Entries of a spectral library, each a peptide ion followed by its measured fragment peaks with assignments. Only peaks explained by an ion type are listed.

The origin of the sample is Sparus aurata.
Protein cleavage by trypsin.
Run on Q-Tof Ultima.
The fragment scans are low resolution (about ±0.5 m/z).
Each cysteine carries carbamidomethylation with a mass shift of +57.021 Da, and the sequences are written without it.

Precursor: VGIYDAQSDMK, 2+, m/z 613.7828
270.18 23 b3
278.16 85 y2
393.19 29 y3
462.20 15 y4-H2O
480.22 74 y4
590.27 17 y5-H2O
591.26 26 y5-NH3
608.28 24 y5
679.32 94 y6
730.34 17 b7-NH3
794.35 86 y7
957.43 100 y8
1127.52 28 y10
P(correct): 0.99

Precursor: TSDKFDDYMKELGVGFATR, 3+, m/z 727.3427
175.12 7 y1
258.16 5 y2-H2O
259.15 10 y2-NH3
286.12 6 b3-H2O
304.13 4 b3
330.19 10 y3-NH3
347.21 7 y3
432.23 8 b4
494.29 8 y4
534.27 10 y5-NH3
551.31 51 y5
561.28 10 b5-H2O
579.29 9 b5
650.38 20 y6
690.37 8 y7-NH3
694.33 10 b6
707.40 100 y7
791.35 4 b7-H2O
809.35 13 b7
820.49 75 y8
931.52 14 y9-H2O
949.53 62 y9
972.43 8 b8
1077.63 29 y10
1103.46 6 b9
1208.68 9 y11
P(correct): 0.99

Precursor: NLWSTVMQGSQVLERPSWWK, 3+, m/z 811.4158
159.08 25 imm. W
200.13 74 a2
228.12 44 b2
260.09 17 y3²⁺
333.17 35 y2
397.16 11 b3-NH3
414.18 59 b3
483.22 20 b4-H2O
501.22 11 b4
519.21 18 y3
703.31 43 y5
842.38 14 y6-NH3
859.40 54 y6
971.44 14 y7-NH3
988.44 38 y7
1101.51 70 y8
1183.56 15 y9-NH3
1200.58 43 y9
1310.60 11 y10-H2O
1328.61 27 y10
1415.61 37 y11
1455.62 23 y12-NH3
1472.65 100 y12
1582.72 17 y13-H2O
1600.68 54 y13
1731.73 70 y14
1830.78 12 y15
1931.83 17 y16
2018.88 32 y17
P(correct): 0.99

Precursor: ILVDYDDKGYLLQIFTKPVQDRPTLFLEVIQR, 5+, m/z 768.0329
175.13 6 y1
199.19 22 a2
227.18 19 b2
286.16 7 y2-NH3
303.19 5 y2
416.27 7 y3
515.35 21 y4
644.39 9 y5
757.47 7 y6
904.55 6 y7
1017.64 4 y8
1182.61 7 b10
1197.71 5 y10-H2O
1215.74 24 y10
1354.82 9 y11-NH3
1371.84 31 y11
1614.94 5 y13
1713.97 7 y14
1794.01 11 y15-NH3
1811.05 100 y15
1922.10 4 y16-NH3
1939.16 17 y16
2022.19 4 y17-H2O
2040.21 37 y17
2169.26 6 y18-H2O
2187.28 51 y18
2300.37 28 y19
2410.40 5 y20-H2O
2428.44 16 y20
2541.52 11 y21
2654.63 5 y22
P(correct): 0.99